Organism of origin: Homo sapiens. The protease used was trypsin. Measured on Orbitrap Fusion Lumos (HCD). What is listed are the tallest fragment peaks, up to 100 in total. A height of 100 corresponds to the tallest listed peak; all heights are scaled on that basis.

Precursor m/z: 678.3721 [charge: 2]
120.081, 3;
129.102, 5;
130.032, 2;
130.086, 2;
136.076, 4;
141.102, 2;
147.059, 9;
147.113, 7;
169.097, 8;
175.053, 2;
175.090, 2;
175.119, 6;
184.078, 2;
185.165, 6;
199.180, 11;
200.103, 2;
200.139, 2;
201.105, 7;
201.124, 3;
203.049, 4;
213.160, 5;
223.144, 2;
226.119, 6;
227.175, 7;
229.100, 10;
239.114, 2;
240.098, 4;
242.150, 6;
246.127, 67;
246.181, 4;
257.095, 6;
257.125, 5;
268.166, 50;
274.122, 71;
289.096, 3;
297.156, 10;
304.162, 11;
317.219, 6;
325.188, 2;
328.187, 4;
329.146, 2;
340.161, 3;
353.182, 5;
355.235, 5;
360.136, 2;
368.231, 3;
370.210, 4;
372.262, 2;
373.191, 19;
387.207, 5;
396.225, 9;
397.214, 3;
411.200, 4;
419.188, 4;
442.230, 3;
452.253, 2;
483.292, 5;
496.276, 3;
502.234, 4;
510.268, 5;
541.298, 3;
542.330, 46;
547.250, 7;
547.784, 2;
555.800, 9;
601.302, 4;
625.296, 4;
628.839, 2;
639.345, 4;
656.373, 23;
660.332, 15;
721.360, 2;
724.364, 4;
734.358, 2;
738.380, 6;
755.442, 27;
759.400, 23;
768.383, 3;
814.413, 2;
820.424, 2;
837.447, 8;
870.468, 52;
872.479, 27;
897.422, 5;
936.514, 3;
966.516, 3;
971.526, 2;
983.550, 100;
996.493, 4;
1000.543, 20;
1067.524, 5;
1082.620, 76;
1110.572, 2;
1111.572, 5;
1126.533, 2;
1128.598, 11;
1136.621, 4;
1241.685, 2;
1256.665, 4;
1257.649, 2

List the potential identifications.
VC[Propionamide]VLDVNPQAVK (fairly confident)

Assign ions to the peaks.
129.102 = y(1)-H2O+, 130.086 = y(1)-NH3+, 147.113 = y(1)+, 185.165 = int(VL-CO), 200.103 = int(QA), 213.160 = int(VL), 226.119 = int(PQ), 246.127 = a(2)+, 246.181 = y(2)+, 274.122 = b(2)+, 297.156 = int(PQA), 317.219 = y(3)+, 328.187 = int(VLD), 329.146 = int(DVN), 340.161 = int(NPQ), 373.191 = b(3)+, 387.207 = int(C[Propionamide]VL), 396.225 = int(PQAV), 411.200 = int(NPQA), 442.230 = int(LDVN), 502.234 = int(C[Propionamide]VLD), 542.330 = y(5)+, 601.302 = b(5)+, 628.839 = y(11)++, 639.345 = y(6)-NH3+, 656.373 = y(6)+, 755.442 = y(7)+, 814.413 = b(7)+, 870.468 = y(8)+, 983.550 = y(9)+, 1082.620 = y(10)+, 1110.572 = b(10)+, 1256.665 = y(11)+

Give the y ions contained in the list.
y1, y2, y3, y5, y6, y7, y8, y9, y10 and y11.

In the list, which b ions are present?
b2, b3, b5, b7 and b10.